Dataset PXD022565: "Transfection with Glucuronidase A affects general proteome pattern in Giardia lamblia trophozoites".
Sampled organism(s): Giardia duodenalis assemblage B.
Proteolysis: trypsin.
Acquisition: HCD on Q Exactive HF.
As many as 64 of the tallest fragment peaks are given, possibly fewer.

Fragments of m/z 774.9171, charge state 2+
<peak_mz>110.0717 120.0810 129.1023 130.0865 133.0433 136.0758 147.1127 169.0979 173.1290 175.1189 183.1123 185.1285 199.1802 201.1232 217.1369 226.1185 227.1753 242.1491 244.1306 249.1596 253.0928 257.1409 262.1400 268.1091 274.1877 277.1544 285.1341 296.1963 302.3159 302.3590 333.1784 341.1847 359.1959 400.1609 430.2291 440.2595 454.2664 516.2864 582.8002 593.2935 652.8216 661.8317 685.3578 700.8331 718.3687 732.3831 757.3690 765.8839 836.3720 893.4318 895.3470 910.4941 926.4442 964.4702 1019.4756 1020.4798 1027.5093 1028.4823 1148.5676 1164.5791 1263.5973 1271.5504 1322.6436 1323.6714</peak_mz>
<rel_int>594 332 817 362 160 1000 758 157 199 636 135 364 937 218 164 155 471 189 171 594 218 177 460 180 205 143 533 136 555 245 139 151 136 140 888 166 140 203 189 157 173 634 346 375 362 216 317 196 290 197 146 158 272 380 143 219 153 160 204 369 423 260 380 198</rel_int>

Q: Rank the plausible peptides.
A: LLSASLKENYPADK - firm, 99%

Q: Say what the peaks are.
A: 129.1023: y1-H2O, 130.0865: y1-NH3, 136.0758: imm Y, 147.1127: y1, 169.0979: internal PA, 173.1290: internal LS-CO, 183.1123: internal LS-H2O, 199.1802: a2, 201.1232: internal LS, 227.1753: b2, 244.1306: y2-H2O, 262.1400: y2, 296.1963: b3-H2O, 333.1784: y3, 430.2291: y4, 454.2664: b5-H2O, 582.8002: y10++, 593.2935: y5, 652.8216: y12-H2O++, 661.8317: y12++, 718.3687: y13++, 836.3720: y7, 964.4702: y8, 1164.5791: y10, 1322.6436: y12